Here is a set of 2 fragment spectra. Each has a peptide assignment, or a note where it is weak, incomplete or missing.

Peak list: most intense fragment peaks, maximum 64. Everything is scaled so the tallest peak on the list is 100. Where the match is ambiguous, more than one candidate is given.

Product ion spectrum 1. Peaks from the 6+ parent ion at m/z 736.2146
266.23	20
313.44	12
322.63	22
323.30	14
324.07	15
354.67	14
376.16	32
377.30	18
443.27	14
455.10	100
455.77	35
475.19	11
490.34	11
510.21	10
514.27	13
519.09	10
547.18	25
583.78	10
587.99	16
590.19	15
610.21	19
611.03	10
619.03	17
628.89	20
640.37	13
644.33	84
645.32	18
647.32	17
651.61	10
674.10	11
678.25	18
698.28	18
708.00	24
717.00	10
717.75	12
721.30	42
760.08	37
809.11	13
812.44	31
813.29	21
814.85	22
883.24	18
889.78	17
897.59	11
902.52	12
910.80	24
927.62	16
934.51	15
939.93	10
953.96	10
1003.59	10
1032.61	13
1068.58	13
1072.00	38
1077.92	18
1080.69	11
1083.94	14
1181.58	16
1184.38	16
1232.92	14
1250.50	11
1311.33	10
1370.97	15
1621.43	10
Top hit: [TMT6plex]-NNNGPSNTN[Deamidated]GAVANNNNK[TMT6plex]PQSAQQPQQQQPPAPGNK[TMT6plex] [50%]; else [TMT6plex]-NNNGPSNTNGAVANNNNK[TMT6plex]PQSAQQPQQQQPPAPGNK[TMT6plex] selected as M+1 [10%]; else [TMT6plex]-NNN[Deamidated]GPSNTNGAVANNNNK[TMT6plex]PQSAQQPQQQQPPAPGNK[TMT6plex] [5%]
Ions assigned, taking the likeliest candidate:
266.23	20	unknown
313.44	12	unknown
322.63	22	y4 2+
323.30	14	unknown
324.07	15	unknown
354.67	14	unknown
376.16	32	y1
377.30	18	unknown
443.27	14	unknown
455.10	100	y7 2+
455.77	35	unknown
475.19	11	unknown
490.34	11	y2
510.21	10	unknown
514.27	13	unknown
519.09	10	unknown
547.18	25	y3
583.78	10	unknown
587.99	16	unknown
590.19	15	unknown
610.21	19	unknown
611.03	10	unknown
619.03	17	unknown
628.89	20	unknown
640.37	13	unknown
644.33	84	y4
645.32	18	y4 13C
647.32	17	y10 2+
651.61	10	unknown
674.10	11	unknown
678.25	18	unknown
698.28	18	y5-NH3 or a5
708.00	24	unknown
717.00	10	unknown
717.75	12	unknown
721.30	42	b13 2+
760.08	37	y12 2+
809.11	13	unknown
812.44	31	y6
813.29	21	unknown
814.85	22	unknown
883.24	18	unknown
889.78	17	unknown
897.59	11	unknown
902.52	12	unknown
910.80	24	unknown
927.62	16	unknown
934.51	15	unknown
939.93	10	unknown
953.96	10	unknown
1003.59	10	unknown
1032.61	13	unknown
1068.58	13	unknown
1072.00	38	y26 3+
1077.92	18	unknown
1080.69	11	unknown
1083.94	14	unknown
1181.58	16	unknown
1184.38	16	unknown
1232.92	14	unknown
1250.50	11	unknown
1311.33	10	unknown
1370.97	15	unknown
1621.43	10	unknown

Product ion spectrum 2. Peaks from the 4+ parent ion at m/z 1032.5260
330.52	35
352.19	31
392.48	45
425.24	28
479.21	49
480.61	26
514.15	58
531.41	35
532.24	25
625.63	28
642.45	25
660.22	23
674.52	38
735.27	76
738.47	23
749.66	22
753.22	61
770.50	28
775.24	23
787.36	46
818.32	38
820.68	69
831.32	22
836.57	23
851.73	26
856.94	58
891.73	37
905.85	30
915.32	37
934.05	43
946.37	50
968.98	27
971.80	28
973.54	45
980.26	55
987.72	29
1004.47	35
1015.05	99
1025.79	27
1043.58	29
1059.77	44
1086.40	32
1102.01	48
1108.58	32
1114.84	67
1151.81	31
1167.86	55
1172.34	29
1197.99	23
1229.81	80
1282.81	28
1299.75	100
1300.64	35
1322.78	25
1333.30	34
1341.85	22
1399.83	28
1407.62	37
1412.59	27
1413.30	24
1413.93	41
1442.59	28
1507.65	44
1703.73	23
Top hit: [TMT6plex]-GK[TMT6plex]ESTDRDQPSEGIQDQQQQLQQQQQQQEVR selected as M+1 [75%]; else [TMT6plex]-GK[TMT6plex]ESTDRDQPSEGIQDQQQQLQQ[Deamidated]QQQQQEVR [5%]
Ions assigned, taking the likeliest candidate:
330.52	35	unknown
352.19	31	unknown
392.48	45	unknown
425.24	28	unknown
479.21	49	unknown
480.61	26	unknown
514.15	58	unknown
531.41	35	y4
532.24	25	unknown
625.63	28	unknown
642.45	25	unknown
660.22	23	unknown
674.52	38	b8 2+
735.27	76	unknown
738.47	23	b9 2+
749.66	22	unknown
753.22	61	unknown
770.50	28	unknown
775.24	23	unknown
787.36	46	y6
818.32	38	unknown
820.68	69	unknown
831.32	22	unknown
836.57	23	unknown
851.73	26	unknown
856.94	58	unknown
891.73	37	unknown
905.85	30	unknown
915.32	37	y7
934.05	43	unknown
946.37	50	unknown
968.98	27	unknown
971.80	28	unknown
973.54	45	unknown
980.26	55	b14 2+
987.72	29	unknown
1004.47	35	unknown
1015.05	99	unknown
1025.79	27	unknown
1043.58	29	y8
1059.77	44	unknown
1086.40	32	unknown
1102.01	48	b16 2+
1108.58	32	unknown
1114.84	67	unknown
1151.81	31	unknown
1167.86	55	unknown
1172.34	29	unknown
1197.99	23	unknown
1229.81	80	b18 2+
1282.81	28	unknown
1299.75	100	y10
1300.64	35	y10 13C
1322.78	25	unknown
1333.30	34	unknown
1341.85	22	unknown
1399.83	28	unknown
1407.62	37	unknown
1412.59	27	y11
1413.30	24	unknown
1413.93	41	unknown
1442.59	28	unknown
1507.65	44	unknown
1703.73	23	unknown

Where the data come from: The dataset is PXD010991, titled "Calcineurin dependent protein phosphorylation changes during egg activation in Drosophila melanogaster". In terms of species, the sample is from Drosophila melanogaster. The sample: material: mature oocytes and activated unfertilized eggs (mixed in TMT set); extract: global proteome (high-pH reversed-phase fractions combined); mixed conditions: control and calcineurin-perturbed germline, oocyte and activated egg. Protease for the digest: trypsin. MS/MS acquired on Orbitrap Fusion. Fragment tolerance: 0.5 m/z.